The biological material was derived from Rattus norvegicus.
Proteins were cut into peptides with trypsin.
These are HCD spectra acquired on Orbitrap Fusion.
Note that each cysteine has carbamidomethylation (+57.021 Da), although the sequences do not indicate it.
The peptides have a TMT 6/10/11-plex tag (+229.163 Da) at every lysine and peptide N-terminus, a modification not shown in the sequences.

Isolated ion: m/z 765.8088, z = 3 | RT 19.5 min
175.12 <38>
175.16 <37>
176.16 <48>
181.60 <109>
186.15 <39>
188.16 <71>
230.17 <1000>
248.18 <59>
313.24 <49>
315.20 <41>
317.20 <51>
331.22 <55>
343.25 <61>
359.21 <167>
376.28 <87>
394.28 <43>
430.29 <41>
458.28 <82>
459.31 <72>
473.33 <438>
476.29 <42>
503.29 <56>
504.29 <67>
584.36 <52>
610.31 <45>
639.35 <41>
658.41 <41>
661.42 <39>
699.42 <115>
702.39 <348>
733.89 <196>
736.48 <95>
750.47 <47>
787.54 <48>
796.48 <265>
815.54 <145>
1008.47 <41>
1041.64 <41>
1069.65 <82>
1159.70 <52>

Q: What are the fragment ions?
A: 230.17 tag ion, 473.33 y2, 796.48 y5, 359.21 b1, 815.54 b3, 699.42 y4, 376.28 y1, 458.28 b2, 331.22 a1, 584.36 y3-H2O, 787.54 a3, 750.47 b7^2, 430.29 a2, 1041.64 b5

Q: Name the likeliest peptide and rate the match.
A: EVKPETKPPEPK
Confidence in the match: 99%
Other candidates: none close